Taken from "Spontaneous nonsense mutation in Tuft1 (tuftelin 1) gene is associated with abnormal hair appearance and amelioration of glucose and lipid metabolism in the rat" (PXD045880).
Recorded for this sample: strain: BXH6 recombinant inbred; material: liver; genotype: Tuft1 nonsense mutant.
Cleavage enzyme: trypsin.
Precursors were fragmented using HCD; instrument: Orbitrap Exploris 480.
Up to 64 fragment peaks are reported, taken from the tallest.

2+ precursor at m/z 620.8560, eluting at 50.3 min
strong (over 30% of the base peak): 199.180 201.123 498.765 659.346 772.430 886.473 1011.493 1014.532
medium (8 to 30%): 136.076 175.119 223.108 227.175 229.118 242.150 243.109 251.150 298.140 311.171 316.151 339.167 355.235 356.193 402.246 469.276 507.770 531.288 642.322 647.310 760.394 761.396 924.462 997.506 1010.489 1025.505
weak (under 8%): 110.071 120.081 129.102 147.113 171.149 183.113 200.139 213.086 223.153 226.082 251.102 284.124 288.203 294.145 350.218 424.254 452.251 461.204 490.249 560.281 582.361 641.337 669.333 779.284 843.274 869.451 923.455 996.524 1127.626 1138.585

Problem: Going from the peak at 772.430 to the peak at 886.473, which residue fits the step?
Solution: Spacing 114.043 -> asparagine (N), residue mass 114.043.

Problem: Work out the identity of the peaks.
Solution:
- y1 +R, 175.119
- y2 +I, 288.203
- y3 +N, 402.246
- y4 +E, 531.288
- y5 +Q, 659.346
- y6 +I, 772.430
- y7 +N, 886.473
- y8 +Q, 1014.532
- y8^2, 507.770
- y9 +I, 1127.626
- b2 +LI, 227.175
- b3 +Q, 355.235
- b4 +N, 469.276
- b5 +I, 582.361
- y5-H2O, 641.337
- y5-NH3, 642.322
- y7-NH3, 869.451
- y8-H2O, 996.524
- y8-NH3, 997.506
- y8-H2O^2, 498.765
- b4-NH3, 452.251
- a2, 199.180
- int IQ, 242.150
- int QN, 243.109
- int IQN, 356.193

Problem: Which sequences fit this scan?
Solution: LIQNIQENIR
Match probability: 99%
Lower-ranked matches: none close